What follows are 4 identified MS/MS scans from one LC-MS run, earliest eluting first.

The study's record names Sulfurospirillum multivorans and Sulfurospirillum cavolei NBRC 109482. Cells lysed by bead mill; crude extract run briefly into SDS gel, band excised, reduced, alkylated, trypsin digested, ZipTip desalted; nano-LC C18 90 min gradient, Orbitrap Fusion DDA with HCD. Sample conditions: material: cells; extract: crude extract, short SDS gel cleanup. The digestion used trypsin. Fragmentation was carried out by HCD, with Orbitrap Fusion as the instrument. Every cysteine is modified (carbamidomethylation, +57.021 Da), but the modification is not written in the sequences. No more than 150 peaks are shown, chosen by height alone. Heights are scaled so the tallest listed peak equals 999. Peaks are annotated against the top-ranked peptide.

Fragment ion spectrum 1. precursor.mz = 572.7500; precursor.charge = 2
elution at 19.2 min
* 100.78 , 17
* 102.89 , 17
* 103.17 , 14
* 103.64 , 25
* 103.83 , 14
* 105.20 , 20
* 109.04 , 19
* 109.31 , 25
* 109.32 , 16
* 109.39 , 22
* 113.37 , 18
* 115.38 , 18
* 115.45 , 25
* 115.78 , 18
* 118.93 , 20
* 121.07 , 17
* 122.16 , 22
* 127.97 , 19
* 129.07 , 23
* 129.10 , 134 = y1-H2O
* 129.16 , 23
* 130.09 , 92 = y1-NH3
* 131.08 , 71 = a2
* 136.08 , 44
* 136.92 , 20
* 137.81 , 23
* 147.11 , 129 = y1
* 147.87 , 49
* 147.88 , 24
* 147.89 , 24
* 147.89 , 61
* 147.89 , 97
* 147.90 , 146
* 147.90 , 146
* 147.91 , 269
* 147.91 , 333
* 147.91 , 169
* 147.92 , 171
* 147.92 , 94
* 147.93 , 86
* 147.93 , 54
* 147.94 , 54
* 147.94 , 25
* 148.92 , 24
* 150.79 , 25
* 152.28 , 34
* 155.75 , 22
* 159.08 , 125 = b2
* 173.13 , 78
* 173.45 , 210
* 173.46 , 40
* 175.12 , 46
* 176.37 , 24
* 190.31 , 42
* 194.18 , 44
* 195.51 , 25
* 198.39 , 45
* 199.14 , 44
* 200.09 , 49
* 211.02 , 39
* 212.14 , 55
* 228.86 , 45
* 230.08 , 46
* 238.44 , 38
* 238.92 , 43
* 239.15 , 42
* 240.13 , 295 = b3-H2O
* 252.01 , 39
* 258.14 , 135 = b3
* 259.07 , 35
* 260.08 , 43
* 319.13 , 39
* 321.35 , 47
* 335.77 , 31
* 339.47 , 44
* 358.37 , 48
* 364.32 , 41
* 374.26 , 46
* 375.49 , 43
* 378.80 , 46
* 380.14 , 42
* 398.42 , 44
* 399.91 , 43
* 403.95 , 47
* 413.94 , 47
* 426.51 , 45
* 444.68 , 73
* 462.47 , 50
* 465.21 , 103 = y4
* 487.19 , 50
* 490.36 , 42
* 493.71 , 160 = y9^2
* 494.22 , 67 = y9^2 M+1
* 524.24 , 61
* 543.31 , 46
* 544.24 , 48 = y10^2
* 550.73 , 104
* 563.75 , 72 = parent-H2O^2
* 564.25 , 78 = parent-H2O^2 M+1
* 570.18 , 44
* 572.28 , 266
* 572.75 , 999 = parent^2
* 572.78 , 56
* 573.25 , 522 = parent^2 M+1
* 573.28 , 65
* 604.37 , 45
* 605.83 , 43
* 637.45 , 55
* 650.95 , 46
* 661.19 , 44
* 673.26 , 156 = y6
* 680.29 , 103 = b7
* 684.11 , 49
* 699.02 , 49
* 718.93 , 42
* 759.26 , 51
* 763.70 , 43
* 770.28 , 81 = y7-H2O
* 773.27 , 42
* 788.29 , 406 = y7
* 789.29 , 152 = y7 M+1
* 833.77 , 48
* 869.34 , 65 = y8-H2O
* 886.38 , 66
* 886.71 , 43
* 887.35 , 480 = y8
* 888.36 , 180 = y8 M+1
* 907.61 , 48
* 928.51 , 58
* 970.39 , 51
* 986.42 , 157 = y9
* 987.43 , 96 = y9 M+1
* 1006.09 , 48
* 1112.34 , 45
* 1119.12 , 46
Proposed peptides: {"GTVVDADGCTK with a sodium ion in place of a proton (+21.982 Da); the site is not settled": "strong"}

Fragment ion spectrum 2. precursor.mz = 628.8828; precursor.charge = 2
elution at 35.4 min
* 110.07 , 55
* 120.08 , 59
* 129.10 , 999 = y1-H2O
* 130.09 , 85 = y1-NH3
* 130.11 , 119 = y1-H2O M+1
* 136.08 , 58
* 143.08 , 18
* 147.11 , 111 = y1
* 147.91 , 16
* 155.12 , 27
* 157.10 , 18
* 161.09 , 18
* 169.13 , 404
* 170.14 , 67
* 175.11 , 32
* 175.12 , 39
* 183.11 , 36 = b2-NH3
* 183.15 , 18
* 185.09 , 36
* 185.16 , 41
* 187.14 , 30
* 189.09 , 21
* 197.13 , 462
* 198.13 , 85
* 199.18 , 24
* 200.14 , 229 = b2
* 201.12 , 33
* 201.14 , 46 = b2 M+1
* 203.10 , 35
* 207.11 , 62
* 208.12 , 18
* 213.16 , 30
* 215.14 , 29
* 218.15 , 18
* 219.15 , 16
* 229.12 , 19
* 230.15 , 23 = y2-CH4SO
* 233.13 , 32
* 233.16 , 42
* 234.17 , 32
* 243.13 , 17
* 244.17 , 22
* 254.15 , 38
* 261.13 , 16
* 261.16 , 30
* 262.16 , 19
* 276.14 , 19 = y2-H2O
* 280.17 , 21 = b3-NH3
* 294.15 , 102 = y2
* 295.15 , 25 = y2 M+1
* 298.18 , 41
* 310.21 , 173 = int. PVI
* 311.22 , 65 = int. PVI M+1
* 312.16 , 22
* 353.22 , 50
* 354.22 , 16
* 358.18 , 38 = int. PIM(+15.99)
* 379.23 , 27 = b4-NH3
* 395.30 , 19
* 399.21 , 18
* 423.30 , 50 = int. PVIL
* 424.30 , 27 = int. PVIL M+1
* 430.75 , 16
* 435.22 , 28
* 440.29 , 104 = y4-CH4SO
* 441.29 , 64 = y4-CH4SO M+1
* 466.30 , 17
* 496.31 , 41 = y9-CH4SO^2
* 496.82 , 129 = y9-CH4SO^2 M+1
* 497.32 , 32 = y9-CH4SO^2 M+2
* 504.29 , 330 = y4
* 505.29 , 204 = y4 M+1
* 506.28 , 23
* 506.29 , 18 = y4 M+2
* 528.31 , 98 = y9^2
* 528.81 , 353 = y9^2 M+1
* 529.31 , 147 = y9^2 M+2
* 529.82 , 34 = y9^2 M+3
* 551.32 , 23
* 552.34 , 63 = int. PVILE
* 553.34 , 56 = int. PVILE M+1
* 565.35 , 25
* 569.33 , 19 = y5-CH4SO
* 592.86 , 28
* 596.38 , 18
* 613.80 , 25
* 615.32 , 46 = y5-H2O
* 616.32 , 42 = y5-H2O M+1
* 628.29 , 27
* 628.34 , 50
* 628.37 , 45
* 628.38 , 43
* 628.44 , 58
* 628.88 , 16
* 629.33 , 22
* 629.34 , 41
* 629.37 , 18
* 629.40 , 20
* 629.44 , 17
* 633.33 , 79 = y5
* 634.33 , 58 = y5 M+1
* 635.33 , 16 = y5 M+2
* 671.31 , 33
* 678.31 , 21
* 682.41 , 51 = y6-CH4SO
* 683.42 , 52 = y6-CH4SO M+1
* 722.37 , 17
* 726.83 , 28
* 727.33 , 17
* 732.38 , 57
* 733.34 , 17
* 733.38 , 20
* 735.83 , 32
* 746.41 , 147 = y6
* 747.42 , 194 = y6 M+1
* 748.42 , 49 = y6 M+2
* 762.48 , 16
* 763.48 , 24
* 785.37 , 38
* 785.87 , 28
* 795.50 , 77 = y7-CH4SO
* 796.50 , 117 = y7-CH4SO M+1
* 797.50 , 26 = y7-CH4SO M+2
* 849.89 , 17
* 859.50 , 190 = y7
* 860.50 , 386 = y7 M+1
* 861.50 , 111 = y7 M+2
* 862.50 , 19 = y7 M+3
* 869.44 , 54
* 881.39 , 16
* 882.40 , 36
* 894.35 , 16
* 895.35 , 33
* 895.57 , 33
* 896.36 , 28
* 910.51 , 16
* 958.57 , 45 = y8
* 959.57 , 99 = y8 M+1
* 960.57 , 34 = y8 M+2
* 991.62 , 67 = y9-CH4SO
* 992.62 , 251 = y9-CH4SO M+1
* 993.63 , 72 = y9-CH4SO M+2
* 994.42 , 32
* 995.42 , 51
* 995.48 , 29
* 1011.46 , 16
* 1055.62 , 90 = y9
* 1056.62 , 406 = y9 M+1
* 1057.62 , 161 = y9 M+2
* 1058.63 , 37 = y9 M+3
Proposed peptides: {"AKPVILEPIM(+15.99)K at M+2": "very strong"}

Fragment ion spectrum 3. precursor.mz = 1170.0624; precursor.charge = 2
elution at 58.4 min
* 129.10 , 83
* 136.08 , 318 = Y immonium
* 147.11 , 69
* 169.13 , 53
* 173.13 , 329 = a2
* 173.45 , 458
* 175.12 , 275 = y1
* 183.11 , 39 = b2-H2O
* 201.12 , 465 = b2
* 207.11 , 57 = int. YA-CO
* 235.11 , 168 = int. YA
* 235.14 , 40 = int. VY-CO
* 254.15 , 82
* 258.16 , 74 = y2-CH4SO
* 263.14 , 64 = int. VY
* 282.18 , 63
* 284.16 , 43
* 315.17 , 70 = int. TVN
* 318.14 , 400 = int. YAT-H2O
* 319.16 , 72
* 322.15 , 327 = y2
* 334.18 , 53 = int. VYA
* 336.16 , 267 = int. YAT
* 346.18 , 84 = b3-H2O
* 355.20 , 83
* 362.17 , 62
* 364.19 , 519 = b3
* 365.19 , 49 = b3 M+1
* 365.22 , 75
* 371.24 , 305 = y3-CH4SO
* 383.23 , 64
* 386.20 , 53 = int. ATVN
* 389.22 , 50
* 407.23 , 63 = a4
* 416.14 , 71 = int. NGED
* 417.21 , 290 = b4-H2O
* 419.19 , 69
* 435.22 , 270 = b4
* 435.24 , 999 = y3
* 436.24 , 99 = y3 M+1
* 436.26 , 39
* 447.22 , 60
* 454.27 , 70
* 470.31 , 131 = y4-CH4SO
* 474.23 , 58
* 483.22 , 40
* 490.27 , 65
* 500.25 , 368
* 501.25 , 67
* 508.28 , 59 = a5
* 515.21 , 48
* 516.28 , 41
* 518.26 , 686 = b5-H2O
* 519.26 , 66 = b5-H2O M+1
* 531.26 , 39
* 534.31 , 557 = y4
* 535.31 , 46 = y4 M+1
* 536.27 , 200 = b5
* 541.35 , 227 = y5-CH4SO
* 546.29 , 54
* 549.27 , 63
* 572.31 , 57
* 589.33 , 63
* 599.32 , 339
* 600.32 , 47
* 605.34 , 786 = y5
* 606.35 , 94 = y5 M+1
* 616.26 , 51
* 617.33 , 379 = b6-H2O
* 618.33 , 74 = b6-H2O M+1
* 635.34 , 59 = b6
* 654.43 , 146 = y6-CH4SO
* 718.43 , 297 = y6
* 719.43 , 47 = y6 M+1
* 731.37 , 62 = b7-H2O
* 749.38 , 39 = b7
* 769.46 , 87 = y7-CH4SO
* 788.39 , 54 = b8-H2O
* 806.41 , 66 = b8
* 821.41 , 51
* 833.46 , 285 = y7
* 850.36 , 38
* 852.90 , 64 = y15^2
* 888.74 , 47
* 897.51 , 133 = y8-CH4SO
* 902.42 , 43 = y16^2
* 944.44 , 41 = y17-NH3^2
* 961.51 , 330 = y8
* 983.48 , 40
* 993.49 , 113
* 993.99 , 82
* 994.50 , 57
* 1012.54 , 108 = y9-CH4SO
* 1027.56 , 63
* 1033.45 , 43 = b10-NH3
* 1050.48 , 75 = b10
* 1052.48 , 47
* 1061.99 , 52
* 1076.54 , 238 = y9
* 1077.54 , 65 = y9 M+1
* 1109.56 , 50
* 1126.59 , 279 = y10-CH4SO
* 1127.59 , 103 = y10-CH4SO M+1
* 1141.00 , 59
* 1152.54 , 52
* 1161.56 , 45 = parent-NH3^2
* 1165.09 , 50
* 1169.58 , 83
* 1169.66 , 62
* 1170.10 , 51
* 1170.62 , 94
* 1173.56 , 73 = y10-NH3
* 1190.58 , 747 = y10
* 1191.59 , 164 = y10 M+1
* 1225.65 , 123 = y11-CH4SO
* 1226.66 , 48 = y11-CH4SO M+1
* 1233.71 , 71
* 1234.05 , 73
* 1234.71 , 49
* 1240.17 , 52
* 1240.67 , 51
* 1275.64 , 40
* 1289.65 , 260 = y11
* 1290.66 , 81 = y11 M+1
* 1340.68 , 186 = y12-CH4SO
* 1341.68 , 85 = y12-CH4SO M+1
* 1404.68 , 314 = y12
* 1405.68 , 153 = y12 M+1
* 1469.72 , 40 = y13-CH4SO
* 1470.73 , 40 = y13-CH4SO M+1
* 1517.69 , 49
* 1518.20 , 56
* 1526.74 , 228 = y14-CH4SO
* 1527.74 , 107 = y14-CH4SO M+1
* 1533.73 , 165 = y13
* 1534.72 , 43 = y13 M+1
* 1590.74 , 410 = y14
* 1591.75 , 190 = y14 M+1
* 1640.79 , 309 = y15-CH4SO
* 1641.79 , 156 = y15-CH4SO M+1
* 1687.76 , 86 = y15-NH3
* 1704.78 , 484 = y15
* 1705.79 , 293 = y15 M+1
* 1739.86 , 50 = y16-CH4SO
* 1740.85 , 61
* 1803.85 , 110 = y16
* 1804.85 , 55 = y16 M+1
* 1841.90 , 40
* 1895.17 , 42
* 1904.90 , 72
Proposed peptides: {"TVYATVNGEDVNDQDIAVLM(+15.99)R": "very strong"}

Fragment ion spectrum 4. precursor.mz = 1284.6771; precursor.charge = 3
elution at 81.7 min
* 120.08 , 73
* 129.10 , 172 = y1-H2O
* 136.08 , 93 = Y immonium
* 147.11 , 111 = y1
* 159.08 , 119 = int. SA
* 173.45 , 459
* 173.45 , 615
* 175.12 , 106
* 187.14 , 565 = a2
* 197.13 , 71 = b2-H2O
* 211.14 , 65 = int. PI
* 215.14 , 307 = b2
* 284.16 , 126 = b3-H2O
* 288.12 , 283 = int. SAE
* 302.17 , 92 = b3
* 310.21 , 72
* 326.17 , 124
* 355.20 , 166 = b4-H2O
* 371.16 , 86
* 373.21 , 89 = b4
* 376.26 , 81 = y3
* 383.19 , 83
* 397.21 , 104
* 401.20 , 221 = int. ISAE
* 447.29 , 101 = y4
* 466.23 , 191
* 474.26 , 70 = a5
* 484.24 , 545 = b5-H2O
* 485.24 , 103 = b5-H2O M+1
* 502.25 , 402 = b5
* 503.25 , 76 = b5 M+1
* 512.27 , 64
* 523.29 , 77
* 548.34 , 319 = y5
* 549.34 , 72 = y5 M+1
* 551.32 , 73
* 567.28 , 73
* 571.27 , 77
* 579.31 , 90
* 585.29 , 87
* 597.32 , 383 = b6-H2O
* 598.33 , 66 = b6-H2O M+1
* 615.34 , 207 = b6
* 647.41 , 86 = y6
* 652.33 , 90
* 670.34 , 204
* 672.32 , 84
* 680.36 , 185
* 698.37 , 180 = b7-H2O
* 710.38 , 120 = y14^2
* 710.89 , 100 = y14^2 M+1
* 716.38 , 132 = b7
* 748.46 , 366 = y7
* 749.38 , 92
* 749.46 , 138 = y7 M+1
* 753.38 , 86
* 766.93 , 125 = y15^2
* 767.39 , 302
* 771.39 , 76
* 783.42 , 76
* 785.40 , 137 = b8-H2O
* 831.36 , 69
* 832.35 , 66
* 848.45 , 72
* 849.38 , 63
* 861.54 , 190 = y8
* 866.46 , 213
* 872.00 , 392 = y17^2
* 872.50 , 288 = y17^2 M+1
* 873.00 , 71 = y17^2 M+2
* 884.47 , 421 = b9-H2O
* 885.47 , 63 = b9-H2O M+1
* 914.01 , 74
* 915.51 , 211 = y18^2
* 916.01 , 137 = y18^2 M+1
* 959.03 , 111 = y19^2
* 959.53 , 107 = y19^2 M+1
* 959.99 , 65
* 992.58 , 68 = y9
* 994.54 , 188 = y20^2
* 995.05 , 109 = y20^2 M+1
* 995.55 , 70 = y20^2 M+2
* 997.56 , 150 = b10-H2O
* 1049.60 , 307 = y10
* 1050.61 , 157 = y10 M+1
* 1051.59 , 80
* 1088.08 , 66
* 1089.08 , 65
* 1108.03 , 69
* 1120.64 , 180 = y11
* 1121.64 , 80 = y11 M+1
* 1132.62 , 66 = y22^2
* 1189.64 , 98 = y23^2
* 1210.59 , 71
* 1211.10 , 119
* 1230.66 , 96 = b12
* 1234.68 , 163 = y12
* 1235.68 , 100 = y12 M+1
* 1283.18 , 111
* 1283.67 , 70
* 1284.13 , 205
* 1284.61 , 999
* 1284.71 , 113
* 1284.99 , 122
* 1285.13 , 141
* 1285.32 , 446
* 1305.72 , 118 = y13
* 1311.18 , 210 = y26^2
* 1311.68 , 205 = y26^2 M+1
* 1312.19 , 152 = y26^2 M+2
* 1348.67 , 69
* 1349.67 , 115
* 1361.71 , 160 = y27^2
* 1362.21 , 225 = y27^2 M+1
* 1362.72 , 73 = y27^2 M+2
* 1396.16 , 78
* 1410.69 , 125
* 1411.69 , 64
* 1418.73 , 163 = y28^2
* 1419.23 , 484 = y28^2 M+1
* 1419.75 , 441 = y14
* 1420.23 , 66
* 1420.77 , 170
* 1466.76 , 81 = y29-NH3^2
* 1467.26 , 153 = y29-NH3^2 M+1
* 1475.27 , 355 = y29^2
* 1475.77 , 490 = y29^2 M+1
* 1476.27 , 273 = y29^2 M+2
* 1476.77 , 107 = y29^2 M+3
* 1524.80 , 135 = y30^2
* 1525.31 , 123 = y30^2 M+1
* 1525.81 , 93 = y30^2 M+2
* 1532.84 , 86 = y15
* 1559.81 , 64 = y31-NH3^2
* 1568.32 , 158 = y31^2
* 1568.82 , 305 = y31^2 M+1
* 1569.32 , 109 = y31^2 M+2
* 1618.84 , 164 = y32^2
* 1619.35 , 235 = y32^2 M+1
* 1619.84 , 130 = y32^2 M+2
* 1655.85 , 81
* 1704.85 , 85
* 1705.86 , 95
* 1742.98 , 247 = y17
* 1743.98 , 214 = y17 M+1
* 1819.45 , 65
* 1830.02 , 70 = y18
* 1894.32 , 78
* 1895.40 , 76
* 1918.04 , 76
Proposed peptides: {"TISAELTSVLNTGGENYIASSPIINANAGMITVTATKK at M+1": "very strong"}